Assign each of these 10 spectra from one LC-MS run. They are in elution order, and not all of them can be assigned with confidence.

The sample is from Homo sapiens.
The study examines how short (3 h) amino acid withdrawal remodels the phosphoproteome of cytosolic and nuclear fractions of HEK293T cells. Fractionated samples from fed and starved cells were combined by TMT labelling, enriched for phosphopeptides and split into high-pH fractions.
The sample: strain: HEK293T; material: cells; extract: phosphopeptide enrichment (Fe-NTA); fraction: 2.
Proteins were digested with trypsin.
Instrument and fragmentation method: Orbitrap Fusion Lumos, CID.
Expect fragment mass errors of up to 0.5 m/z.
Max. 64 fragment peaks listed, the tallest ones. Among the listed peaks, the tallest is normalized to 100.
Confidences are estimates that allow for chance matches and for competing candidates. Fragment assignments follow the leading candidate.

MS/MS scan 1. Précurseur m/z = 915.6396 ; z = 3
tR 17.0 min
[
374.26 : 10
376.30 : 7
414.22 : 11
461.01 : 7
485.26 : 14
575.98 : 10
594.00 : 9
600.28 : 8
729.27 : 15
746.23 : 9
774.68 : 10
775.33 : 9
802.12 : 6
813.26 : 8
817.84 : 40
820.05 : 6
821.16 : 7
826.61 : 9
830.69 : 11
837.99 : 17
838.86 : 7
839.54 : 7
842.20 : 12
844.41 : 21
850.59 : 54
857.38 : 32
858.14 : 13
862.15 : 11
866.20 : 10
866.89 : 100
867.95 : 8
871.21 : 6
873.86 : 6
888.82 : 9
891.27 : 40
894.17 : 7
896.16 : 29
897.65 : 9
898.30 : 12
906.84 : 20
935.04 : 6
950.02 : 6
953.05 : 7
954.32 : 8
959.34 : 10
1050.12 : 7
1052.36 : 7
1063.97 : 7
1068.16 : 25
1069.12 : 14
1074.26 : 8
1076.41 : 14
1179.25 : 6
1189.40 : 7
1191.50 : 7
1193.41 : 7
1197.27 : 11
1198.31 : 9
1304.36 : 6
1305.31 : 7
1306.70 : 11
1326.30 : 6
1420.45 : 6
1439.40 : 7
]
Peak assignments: b2 (414.22), y4-H2O (461.01), b3 (485.26), y5-H2O (575.98), y5 (594.00), b4 (600.28), b5 (729.27), b12++ (774.68), y7-H2O (820.05), b13-H2O++ or b13-NH3++ (830.69), y7 (837.99), y7 isotope (838.86), b6 (844.41), y8 (953.05), b15++ (954.32), b7 (959.34), y9-H2O (1050.12), y9 (1068.16), y9 isotope (1069.12), b8 (1074.26), b17++ (1076.41), y10-H2O (1179.25), b9 (1189.40), b19++ (1191.50), y10 (1197.27), y10 isotope (1198.31), b10 (1304.36), b21++ (1306.70), y11 (1326.30)
Hits:
1. [TMT6plex]-LAADEDDDDDDEEDDDEDDDDD - 0.99

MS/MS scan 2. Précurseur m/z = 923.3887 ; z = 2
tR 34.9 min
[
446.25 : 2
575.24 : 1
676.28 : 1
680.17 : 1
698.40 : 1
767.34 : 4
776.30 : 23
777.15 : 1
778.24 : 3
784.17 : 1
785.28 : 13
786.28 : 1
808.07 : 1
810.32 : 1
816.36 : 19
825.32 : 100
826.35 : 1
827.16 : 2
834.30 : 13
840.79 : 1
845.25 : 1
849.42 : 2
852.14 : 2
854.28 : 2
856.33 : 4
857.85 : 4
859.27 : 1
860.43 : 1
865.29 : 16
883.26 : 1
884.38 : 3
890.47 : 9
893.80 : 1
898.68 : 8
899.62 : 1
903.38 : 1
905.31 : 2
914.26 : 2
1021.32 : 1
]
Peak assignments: y4 (446.25), y8-H2O (854.28), precursor-H2O++ (914.26)
Hits:
1. [TMT6plex]-SRS[Phospho]S[Phospho]S[Phospho]PVTELASR - 0.10
2. [TMT6plex]-S[Phospho]RSSS[Phospho]PVT[Phospho]ELASR - 0.10
3. [TMT6plex]-S[Phospho]RSS[Phospho]S[Phospho]PVTELASR - 0.10
4. [TMT6plex]-SRSS[Phospho]S[Phospho]PVT[Phospho]ELASR - 0.10
5. something unlisted - 0.60
Positional isomers that this scan does not fully resolve.

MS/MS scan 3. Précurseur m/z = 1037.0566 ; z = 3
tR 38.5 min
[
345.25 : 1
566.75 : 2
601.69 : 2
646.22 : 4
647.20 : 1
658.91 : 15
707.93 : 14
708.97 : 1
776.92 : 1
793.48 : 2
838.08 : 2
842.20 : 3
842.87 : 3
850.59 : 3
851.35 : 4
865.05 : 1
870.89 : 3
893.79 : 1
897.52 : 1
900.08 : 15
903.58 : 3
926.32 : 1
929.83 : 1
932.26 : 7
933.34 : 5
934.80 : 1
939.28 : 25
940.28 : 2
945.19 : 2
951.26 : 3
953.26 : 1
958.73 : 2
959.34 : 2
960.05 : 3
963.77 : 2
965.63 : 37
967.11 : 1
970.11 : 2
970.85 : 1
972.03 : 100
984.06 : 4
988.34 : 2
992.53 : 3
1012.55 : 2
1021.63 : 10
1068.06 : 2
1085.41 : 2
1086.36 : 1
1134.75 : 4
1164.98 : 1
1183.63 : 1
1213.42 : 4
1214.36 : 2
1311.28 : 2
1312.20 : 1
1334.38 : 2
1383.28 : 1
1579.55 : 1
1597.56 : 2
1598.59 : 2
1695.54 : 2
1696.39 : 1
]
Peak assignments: b3 (646.22), b3 isotope (647.20), b7-H3PO4++ (658.91), b7++ (707.93), y7 (842.20), b11-H3PO4++ (851.35), b19-H3PO4+++ (870.89), b11++ (900.08), b19+++ (903.58), y9-H3PO4 (970.11), b13-H3PO4++ (972.03), b13-H2O++ (1012.55), b13++ (1021.63), b15++ (1134.75), y11 (1311.28), y11 isotope (1312.20), y21-H3PO4++ (1334.38), y15-H3PO4 (1597.56), y15-H3PO4 isotope (1598.59), y15 (1695.54), y15 isotope (1696.39)
Hits:
1. [TMT6plex]-DWDK[TMT6plex]ES[Phospho]DGPDDSRPESAS[Phospho]DS[Phospho]DT - 0.25
2. [TMT6plex]-DWDK[TMT6plex]ES[Phospho]DGPDDSRPES[Phospho]ASDS[Phospho]DT - 0.20
3. [TMT6plex]-DWDK[TMT6plex]ES[Phospho]DGPDDSRPES[Phospho]AS[Phospho]DSDT - 0.15
4. [TMT6plex]-DWDK[TMT6plex]ES[Phospho]DGPDDSRPESASDS[Phospho]DT[Phospho] - 0.10
5. something unlisted - 0.30
Positional isomers that this scan does not fully resolve.

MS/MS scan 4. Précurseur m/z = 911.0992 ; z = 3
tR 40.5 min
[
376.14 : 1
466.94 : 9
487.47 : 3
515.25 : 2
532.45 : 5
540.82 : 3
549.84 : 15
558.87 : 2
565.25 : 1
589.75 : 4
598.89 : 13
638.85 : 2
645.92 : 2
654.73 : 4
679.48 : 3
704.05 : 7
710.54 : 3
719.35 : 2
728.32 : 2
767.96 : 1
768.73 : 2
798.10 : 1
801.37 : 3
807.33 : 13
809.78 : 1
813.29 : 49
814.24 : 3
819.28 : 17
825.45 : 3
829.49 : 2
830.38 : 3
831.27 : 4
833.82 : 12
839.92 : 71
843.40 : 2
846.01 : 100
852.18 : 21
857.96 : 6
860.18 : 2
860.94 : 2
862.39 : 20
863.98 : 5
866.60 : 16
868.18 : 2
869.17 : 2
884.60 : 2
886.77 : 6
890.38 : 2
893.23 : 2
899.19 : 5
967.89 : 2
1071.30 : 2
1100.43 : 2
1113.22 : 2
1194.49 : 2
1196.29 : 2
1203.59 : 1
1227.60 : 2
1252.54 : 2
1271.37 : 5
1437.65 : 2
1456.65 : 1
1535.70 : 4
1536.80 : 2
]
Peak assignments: y6++ (466.94), y2 (532.45), y8-H3PO4++ (549.84), y8-H2O++ (589.75), y8++ (598.89), y10++ (704.05), b9-H3PO4++ (719.35), b7-H3PO4 (1227.60), b9-H3PO4 (1437.65), b9 (1535.70), b9 isotope (1536.80)
Hits:
1. [TMT6plex]-TSS[Phospho]K[TMT6plex]ESS[Phospho]PIPS[Phospho]PTSDRK[TMT6plex] - 0.15
2. [TMT6plex]-TS[Phospho]SK[TMT6plex]ESS[Phospho]PIPS[Phospho]PTSDRK[TMT6plex] - 0.15
3. [TMT6plex]-T[Phospho]SSK[TMT6plex]ESS[Phospho]PIPS[Phospho]PTSDRK[TMT6plex] - 0.05
4. [TMT6plex]-TSS[Phospho]K[TMT6plex]ESS[Phospho]PIPSPTS[Phospho]DRK[TMT6plex] - 0.05
5. something unlisted - 0.60
Positional isomers that this scan does not fully resolve.

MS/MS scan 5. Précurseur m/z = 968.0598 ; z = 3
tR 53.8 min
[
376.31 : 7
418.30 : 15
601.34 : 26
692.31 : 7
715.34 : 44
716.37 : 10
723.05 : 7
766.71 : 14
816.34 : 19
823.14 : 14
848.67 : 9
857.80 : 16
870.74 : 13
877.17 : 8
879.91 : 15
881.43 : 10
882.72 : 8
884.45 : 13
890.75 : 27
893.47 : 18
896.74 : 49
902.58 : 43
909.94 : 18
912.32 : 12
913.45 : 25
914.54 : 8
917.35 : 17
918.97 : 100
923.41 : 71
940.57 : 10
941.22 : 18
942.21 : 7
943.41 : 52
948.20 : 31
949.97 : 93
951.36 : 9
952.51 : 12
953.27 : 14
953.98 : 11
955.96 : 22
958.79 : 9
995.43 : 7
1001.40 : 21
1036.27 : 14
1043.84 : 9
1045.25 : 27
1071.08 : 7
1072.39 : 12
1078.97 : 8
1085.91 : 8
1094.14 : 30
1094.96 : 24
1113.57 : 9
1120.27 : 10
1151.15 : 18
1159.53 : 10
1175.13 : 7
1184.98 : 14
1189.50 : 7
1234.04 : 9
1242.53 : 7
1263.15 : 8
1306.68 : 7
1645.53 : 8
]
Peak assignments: y4 (418.30), y6-NH3 (601.34), y7 (715.34), y7 isotope (716.37), b12-H3PO4++ (766.71), y8 (816.34), b13-H3PO4++ (823.14), y17++ (882.72), b15-H3PO4++ (902.58), y9-H2O (912.32), y9-NH3 (913.45), y9-NH3 isotope (914.54), y18-H3PO4++ (917.35), a7 (943.41), b15++ (951.36), b7-H2O (953.27), y10 (1001.40), b17++ (1043.84), b18-H3PO4++ (1045.25), y11 (1072.39), b19-H3PO4++ or b18++ (1094.14), b8-H2O (1120.27), y12 (1159.53), b21-H2O++ (1234.04), b13-H3PO4 (1645.53)
Hits:
1. [TMT6plex]-AESS[Phospho]SSIS[Phospho]S[Phospho]S[Phospho]ASLSAANTPTVGVSR - 0.10
2. [TMT6plex]-AESS[Phospho]SS[Phospho]IS[Phospho]S[Phospho]SASLSAANTPTVGVSR - 0.10
3. [TMT6plex]-AES[Phospho]S[Phospho]SSIS[Phospho]S[Phospho]SASLSAANTPTVGVSR - 0.10
4. [TMT6plex]-AESS[Phospho]S[Phospho]SIS[Phospho]S[Phospho]SASLSAANTPTVGVSR - 0.10
5. something unlisted - 0.60
Positional isomers that this scan does not fully resolve.

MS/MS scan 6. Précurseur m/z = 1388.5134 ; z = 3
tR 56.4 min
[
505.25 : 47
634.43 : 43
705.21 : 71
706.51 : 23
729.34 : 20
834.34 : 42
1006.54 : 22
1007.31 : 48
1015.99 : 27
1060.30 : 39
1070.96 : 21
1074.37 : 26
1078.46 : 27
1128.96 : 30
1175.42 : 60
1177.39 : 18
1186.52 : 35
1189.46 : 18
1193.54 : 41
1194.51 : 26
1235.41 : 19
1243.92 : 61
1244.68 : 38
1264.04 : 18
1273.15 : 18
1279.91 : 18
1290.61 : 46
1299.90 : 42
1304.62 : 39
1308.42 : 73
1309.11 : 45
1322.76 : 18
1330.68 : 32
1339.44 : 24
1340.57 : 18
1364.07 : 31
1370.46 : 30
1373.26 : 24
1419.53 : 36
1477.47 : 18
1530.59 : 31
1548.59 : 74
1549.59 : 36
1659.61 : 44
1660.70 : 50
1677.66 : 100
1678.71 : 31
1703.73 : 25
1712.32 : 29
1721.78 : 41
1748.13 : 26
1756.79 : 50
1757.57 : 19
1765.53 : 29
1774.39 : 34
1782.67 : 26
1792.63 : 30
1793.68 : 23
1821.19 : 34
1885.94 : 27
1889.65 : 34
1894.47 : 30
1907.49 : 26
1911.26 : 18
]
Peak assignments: -
Hits: no reliable match

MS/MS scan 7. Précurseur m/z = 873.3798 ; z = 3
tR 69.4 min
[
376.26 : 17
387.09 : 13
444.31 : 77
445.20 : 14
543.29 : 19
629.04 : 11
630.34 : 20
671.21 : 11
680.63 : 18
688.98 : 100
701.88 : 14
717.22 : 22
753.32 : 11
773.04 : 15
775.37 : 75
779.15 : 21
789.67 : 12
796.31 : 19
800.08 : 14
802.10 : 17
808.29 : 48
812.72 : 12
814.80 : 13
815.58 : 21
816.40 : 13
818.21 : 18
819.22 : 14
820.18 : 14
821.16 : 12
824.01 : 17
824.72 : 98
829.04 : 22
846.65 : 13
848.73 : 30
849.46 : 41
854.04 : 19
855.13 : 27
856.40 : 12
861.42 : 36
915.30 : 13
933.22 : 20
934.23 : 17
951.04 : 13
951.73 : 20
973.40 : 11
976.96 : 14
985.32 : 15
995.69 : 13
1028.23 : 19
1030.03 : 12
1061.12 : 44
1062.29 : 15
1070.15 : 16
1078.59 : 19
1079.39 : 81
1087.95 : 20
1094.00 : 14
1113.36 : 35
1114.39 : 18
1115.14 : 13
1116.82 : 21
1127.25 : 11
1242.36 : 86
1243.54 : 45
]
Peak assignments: y3 (387.09), y4 (444.31), y4 isotope (445.20), y5 (543.29), y6 (630.34), y13++ (688.98), y7 (717.22), y14++ (753.32), b11++ (779.15), y8 (818.21), y9-H2O (915.30), y9 (933.22), y18-H3PO4++ (973.40), b17++ (1087.95), b7 (1113.36), b7 isotope (1114.39), b8 (1242.36), b8 isotope (1243.54)
Hits:
1. [TMT6plex]-EESS[Phospho]ELEQ[Deamidated]PFAQDTSSVGPDR - 0.85
2. [TMT6plex]-EESS[Phospho]ELEQPFAQ[Deamidated]DTSSVGPDR - 0.05

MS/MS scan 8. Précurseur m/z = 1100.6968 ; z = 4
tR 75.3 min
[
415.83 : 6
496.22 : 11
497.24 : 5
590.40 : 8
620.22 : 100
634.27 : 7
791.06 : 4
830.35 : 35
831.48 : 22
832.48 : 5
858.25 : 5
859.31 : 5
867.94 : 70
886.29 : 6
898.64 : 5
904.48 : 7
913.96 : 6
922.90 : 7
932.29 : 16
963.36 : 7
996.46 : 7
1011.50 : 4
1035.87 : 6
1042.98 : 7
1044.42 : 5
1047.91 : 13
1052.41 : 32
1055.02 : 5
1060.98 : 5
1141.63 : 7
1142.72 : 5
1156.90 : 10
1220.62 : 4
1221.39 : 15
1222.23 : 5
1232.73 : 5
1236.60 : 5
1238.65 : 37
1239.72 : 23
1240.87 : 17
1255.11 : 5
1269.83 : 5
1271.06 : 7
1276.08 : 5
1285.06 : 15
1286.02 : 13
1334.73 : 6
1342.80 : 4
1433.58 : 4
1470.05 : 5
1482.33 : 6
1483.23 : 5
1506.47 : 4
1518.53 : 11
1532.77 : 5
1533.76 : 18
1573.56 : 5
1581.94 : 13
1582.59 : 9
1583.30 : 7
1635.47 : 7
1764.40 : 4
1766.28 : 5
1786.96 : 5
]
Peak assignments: y5++ (415.83), y9++ (620.22), y3 (634.27), y5 (830.35), y5 isotope (831.48), y14++ (867.94), y7 (1044.42), y8 (1141.63), y8 isotope (1142.72), b18-H3PO4++ (1221.39), y9 (1238.65), y9 isotope (1239.72), b18++ (1269.83), b19-H3PO4++ (1285.06), b10 (1506.47), b24-H3PO4++ (1532.77), b24++ (1581.94), b11 (1635.47), b12 (1764.40)
Hits:
1. [TMT6plex]-SDS[Phospho]EES[Phospho]GS[Phospho]EEEEEEEEEEQPQAAQPPTLPVEEK[TMT6plex] - 0.25
2. [TMT6plex]-S[Phospho]DS[Phospho]EES[Phospho]GSEEEEEEEEEEQPQAAQPPTLPVEEK[TMT6plex] - 0.20
3. [TMT6plex]-S[Phospho]DS[Phospho]EESGS[Phospho]EEEEEEEEEEQPQAAQPPTLPVEEK[TMT6plex] - 0.20
4. [TMT6plex]-S[Phospho]DSEES[Phospho]GS[Phospho]EEEEEEEEEEQPQAAQPPTLPVEEK[TMT6plex] - 0.20
5. something unlisted - 0.15
Positional isomers that this scan does not fully resolve.

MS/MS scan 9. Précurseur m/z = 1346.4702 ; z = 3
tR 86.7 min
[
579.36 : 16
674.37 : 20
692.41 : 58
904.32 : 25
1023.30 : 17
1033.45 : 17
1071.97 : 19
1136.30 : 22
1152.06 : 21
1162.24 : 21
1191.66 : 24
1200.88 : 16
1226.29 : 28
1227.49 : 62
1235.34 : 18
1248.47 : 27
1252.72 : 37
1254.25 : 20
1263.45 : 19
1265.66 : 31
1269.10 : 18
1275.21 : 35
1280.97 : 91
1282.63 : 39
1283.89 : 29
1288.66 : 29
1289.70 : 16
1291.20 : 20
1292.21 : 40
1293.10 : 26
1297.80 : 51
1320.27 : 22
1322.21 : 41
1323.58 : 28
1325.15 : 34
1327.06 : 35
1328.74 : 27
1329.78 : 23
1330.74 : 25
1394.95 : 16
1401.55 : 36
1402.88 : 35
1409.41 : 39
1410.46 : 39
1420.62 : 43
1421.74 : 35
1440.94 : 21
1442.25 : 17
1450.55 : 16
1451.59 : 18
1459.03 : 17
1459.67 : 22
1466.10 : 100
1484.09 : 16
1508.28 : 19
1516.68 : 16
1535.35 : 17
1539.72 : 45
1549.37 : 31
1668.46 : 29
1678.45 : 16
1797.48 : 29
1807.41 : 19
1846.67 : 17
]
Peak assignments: b3 (579.36), b4-H2O (674.37), b4 (692.41), b6 (904.32), y8 (1023.30), b16-H3PO4++ (1071.97), b17-H3PO4++ (1136.30), b9-H3PO4 (1191.66), b18-H3PO4++ (1200.88), y10-H2O (1263.45), b19-H3PO4++ (1265.66), b21-H3PO4++ (1394.95), y11 (1410.46), b22-H3PO4++ (1459.03), b22++ (1508.28), y12 (1539.72), y13 (1668.46), y14 (1797.48)
Hits:
1. [TMT6plex]-VYSLPDGT[Phospho]FS[Phospho]S[Phospho]DEDEEEEEEEEEEEEEEET - 0.80
2. something unlisted - 0.20

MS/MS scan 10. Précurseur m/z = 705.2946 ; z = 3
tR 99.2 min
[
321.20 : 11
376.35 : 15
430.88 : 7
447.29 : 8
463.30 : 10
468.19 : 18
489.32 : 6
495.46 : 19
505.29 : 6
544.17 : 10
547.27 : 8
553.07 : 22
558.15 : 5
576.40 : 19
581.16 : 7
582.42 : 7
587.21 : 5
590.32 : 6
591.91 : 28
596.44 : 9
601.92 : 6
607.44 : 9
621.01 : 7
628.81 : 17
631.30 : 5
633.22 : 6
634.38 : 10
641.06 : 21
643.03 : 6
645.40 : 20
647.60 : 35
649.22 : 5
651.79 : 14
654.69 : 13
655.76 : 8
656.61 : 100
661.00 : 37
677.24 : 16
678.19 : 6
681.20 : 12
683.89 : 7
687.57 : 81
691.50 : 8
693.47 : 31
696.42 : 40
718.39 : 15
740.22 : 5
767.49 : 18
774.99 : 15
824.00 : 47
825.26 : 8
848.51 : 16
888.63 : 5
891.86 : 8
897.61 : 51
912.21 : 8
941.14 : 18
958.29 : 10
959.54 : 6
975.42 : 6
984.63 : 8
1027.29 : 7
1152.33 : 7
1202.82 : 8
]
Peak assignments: y3 (321.20), y4 (468.19), b3 (547.27), b8-H3PO4++ (553.07), y5 (581.16), b9-H3PO4++ (596.44), b8++ (601.92), b9++ (645.40), b10-H3PO4++ (661.00), y6 (696.42), b11-H3PO4++ (718.39), b11++ (767.49), b12-H3PO4++ (774.99), b12++ (824.00), y7 (825.26), b13-H3PO4++ (848.51), b14-H3PO4++ (891.86), b13++ (897.61), y8 (912.21), b14++ (941.14), b6 (958.29), b15-H2O++ (975.42), b15++ (984.63), y9 (1027.29)
Hits:
1. [TMT6plex]-GLFS[Phospho]DEEDSEDLFSSQ - 0.90